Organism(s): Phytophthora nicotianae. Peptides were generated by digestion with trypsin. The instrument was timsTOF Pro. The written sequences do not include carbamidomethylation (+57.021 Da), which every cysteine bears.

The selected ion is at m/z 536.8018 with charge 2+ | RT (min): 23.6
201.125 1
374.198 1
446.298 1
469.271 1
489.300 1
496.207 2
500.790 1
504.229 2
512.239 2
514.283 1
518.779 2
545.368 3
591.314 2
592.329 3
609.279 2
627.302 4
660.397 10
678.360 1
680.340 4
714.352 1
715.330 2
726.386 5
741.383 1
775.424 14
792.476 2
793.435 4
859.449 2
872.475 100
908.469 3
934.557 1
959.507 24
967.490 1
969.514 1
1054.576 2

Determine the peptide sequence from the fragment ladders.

The precursor, m/z 536.8018 with charge state 2+, has neutral mass 1071.589 Da.

The y series is read from the C-terminus and starts from water plus a proton (19.018):
y? 446.298: +427.280 = an open gap
y? 545.368: +99.070 = V
y? 660.397: +115.029 = D
y? 775.424: +115.027 = D
y? 872.475: +97.051 = P
y? 959.507: +87.032 = S
Beyond the last y ion, up to the whole peptide (MH+): 113.09 = L/I

Here is the b series, read from the N-terminus and starting from a proton (1.007):
b2 201.125: +200.118 = perhaps L/I + S, or T + V (order unknown)
b? 627.302: +426.177 = an open gap
What remains between the final b ion and the whole peptide (MH+, less water)? 427.28 = an open gap

These steps get as far as LSPDDV[gap 427.280], leaving the gaps open. I and L are not distinguished.

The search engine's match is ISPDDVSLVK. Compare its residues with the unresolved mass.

SLVK accounts for the 427.280 gap (calc. 427.279).
Peptide mass: 1071.581 Da (calculated).

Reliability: 0.99
Fragment ions:
201.125: b2+
446.298: y4+
545.368: y5+
627.302: b6+
660.397: y6+
775.424: y7+
872.475: y8+
908.469: b9-H2O+
959.507: y9+